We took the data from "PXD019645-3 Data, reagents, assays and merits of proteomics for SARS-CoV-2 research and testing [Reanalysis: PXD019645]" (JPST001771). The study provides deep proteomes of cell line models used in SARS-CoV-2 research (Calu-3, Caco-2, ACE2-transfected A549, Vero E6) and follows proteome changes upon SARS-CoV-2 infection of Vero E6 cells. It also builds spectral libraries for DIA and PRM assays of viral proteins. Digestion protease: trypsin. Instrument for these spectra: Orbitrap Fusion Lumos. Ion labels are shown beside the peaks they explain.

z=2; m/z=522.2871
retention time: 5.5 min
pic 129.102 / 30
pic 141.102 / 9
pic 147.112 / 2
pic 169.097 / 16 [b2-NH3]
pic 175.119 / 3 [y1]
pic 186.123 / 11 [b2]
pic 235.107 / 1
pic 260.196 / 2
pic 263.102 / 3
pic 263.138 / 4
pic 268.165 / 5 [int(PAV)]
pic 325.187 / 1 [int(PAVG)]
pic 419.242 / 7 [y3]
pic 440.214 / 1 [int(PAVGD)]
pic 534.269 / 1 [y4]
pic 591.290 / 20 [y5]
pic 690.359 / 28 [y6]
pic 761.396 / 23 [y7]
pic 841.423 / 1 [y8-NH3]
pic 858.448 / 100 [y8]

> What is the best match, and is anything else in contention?
GKPAVGDMLR, high

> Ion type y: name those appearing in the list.
y1, y3, y4, y5, y6, y7 and y8.